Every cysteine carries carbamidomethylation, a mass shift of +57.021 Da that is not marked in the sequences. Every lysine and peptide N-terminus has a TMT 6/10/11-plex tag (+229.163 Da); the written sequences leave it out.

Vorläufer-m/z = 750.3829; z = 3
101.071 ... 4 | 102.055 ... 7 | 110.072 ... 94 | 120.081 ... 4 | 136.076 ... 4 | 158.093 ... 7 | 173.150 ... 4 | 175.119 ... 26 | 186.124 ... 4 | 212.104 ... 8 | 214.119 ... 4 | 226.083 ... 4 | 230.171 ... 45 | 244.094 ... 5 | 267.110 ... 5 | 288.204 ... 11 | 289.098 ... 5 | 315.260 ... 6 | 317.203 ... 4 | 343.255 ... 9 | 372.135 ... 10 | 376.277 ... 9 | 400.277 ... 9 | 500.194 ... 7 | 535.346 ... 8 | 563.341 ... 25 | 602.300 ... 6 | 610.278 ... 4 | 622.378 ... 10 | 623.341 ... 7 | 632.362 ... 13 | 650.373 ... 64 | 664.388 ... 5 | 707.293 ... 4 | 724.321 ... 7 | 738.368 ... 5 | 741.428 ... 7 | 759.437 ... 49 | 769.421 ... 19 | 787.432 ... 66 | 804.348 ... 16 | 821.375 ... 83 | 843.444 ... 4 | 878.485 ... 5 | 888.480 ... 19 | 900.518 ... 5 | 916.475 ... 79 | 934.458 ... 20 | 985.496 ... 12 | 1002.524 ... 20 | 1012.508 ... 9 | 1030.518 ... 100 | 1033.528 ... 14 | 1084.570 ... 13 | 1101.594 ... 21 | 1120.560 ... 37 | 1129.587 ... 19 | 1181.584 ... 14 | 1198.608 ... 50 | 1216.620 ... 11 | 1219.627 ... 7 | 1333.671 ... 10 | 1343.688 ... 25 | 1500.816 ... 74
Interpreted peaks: 175.119 is y1+ +R; 610.278 is y4+ +CQF; 724.321 is y5+ +N; 821.375 is y6+ +P; 934.458 is y7+ +I; 1033.528 is y8+ +V; 1120.560 is y9+ +S; 1219.627 is y10+ +V; 1333.671 is y11+ +N; 343.255 is b1+ +I; 400.277 is b2+ +G; 563.341 is b3+ +Y; 650.373 is b4+ +S; 787.432 is b5+ +H; 916.475 is b6+ +E; 1030.518 is b7+ +N; 1129.587 is b8+ +V; 1216.620 is b9+ +S; 158.093 is y1-NH3+; 707.293 is y5-NH3+; 804.348 is y6-NH3+; 632.362 is b4-H2O+; 769.421 is b5-H2O+; 1012.508 is b7-H2O+; 1198.608 is b9-H2O+; 315.260 is a1+; 535.346 is a3+; 622.378 is a4+; 759.437 is a5+; 888.480 is a6+; 1002.524 is a7+; 1101.594 is a8+; 186.124 is int(NV-CO); 212.104 is int(PN); 214.119 is int(NV); 226.083 is int(EN-H2O); 244.094 is int(EN); 267.110 is int(HE); 289.098 is int(CQ); 372.135 is int(PNC); 500.194 is int(PNCQ); 101.071 is imm Q; 102.055 is imm E; 110.072 is imm H; 120.081 is imm F; 136.076 is imm Y; 230.171 is whole tag
Proposed sequence: IGYSHENVSVIPNCQFR
Reliability: secure, 99%
Calculated mass: 2248.1262 Da | Share of listed intensity explained: 83% | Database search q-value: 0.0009 | Source protein: Actin-related protein 6 (ACTR6, Q9GZN1) | Position in protein: 15-31

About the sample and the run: The sample was obtained from Homo sapiens. Recorded for this sample: strain: iPSC line with NKX2-1 GFP and SFTPC tdTomato reporters; material: iPSC-derived alveolar epithelial type 2 cells; genotype: doxycycline-inducible KRAS G12D in AAVS1; extract: whole proteome; tmt mix: doxycycline vs vehicle. Proteins were proteolysed with trypsin. The instrument used was Q Exactive HF-X. Processing: isotope clusters collapsed and converted to charge 1; other peaks left as measured.